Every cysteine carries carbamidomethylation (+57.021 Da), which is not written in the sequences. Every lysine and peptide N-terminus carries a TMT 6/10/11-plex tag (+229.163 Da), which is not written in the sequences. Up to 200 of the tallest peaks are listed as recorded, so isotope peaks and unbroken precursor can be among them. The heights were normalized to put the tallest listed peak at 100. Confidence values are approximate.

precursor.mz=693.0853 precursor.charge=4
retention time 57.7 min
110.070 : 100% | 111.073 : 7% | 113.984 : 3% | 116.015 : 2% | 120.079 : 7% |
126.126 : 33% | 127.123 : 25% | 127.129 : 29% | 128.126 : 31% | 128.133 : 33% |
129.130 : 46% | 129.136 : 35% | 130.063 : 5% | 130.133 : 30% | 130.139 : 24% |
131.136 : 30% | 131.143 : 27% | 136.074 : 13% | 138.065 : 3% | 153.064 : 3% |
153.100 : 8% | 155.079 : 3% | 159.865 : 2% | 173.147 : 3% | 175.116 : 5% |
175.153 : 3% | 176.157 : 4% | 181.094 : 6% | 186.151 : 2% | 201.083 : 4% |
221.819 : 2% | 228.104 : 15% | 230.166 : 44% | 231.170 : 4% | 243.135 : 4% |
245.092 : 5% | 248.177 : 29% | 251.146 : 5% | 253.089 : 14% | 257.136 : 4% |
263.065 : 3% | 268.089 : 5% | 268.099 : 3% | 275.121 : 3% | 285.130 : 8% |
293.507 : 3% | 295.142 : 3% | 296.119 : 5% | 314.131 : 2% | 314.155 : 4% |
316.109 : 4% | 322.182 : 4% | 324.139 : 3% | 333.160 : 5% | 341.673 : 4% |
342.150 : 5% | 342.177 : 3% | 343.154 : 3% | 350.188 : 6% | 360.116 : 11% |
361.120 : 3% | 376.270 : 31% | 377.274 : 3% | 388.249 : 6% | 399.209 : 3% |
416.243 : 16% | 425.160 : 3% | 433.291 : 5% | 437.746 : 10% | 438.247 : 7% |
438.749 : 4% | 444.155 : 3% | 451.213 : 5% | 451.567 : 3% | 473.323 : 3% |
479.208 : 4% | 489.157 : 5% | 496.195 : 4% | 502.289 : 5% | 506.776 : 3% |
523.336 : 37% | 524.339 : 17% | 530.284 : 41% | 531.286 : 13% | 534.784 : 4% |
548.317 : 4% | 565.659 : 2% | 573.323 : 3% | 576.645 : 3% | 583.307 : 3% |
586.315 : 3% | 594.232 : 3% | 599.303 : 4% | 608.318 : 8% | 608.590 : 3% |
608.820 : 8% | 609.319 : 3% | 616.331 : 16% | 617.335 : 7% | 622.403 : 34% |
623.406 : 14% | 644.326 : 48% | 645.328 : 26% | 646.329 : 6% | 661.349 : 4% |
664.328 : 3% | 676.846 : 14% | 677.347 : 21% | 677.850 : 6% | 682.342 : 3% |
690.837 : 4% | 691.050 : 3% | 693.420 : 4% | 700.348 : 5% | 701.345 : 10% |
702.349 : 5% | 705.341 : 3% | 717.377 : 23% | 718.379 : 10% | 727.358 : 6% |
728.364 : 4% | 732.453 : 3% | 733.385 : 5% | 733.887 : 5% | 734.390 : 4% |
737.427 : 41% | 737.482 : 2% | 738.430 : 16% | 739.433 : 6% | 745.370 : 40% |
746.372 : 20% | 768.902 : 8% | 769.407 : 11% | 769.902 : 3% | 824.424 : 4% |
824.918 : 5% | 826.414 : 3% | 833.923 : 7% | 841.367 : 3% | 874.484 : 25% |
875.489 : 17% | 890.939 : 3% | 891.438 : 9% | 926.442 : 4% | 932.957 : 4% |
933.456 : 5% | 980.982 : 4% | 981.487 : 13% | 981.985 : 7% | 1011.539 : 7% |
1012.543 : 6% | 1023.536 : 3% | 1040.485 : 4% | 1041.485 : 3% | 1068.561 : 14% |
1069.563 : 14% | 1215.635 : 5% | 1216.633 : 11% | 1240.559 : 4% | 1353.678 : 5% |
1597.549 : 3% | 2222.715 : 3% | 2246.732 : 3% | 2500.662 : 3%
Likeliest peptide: WNNTPM[Oxidation]DEALHFGHHDVFK
Match confidence: 0.99
Other candidates: n/a
PTMs: oxidation on M6
Elemental formula: C120[13C]8H183N31[15N]2O34S
Bond coverage: 16 of 18
Taxon: Mus musculus
Order not shown by the fragments: P5-M6, D7-E8
Identified fragments: 376.270 -> y1, 523.336 -> y2, 622.403 -> y3, 737.427 -> y4, 874.484 -> y5, 437.746 -> y5^2, 1011.539 -> y6, 1068.561 -> y7, 534.784 -> y7^2, 1215.635 -> y8, 608.318 -> y8^2, 676.846 -> y9^2, 451.567 -> y9^3, 733.385 -> y10^2, 768.902 -> y11^2, 890.939 -> y13^2, 416.243 -> b1, 530.284 -> b2, 644.326 -> b3, 745.370 -> b4, 824.918 -> y12-NH3^2, 727.358 -> b4-H2O, 1040.485 -> b7-CH4SO, 1240.559 -> b9-CH4SO, 388.249 -> a1, 502.289 -> a2, 616.331 -> a3, 717.377 -> a4, 201.083 -> int EA, 245.092 -> int PM[Oxidation], 251.146 -> int LH, 253.089 -> int HD, 257.136 -> int HF-CO, 263.065 -> int M[Oxidation]D, 275.121 -> int HH, 285.130 -> int HF, 316.109 -> int DEA, 322.182 -> int ALH, 342.150 -> int HFG, 360.116 -> int PM[Oxidation]D, 479.208 -> int HFGH, 489.157 -> int PM[Oxidation]DE, 110.070 -> Imm-H, 120.079 -> Imm-F, 230.166 -> cleaved tag, 126.126 -> reporter, 127.123 -> reporter, 127.129 -> reporter, 128.126 -> reporter, 128.133 -> reporter, 129.130 -> reporter, 129.136 -> reporter, 130.133 -> reporter, 130.139 -> reporter, 131.136 -> reporter, 131.143 -> reporter, 111.073 -> Imm-H iso1, 231.170 -> cleaved tag iso1, 361.120 -> int PM[Oxidation]D iso1, 377.274 -> y1 iso1, 438.247 -> y5^2 iso1, 438.749 -> y5^2 iso2, 524.339 -> y2 iso1, 531.286 -> b2 iso1, 608.820 -> y8^2 iso1, 609.319 -> y8^2 iso2, 617.335 -> a3 iso1, 623.406 -> y3 iso1, 645.328 -> b3 iso1, 646.329 -> b3 iso2, 677.347 -> y9^2 iso1, 677.850 -> y9^2 iso2, 718.379 -> a4 iso1, 728.364 -> b4-H2O iso1, 733.887 -> y10^2 iso1, 734.390 -> y10^2 iso2, 738.430 -> y4 iso1, 739.433 -> y4 iso2, 746.372 -> b4 iso1, 769.407 -> y11^2 iso1, 769.902 -> y11^2 iso2, 875.489 -> y5 iso1, 1012.543 -> y6 iso1, 1041.485 -> b7-CH4SO iso1, 1069.563 -> y7 iso1

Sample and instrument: The sample analysed here came from Mus musculus. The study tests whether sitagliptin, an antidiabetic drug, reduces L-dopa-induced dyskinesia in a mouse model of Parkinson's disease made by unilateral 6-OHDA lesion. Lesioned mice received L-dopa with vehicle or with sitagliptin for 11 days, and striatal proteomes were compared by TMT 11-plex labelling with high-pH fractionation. Experimental condition: run type: fraction series; material: striatum; mixed conditions: vehicle + L-dopa and sitagliptin + L-dopa; fraction: fraction 05. Digestion enzyme: trypsin. Mass spectrometer: Orbitrap Exploris 240. Fragmentation method: HCD.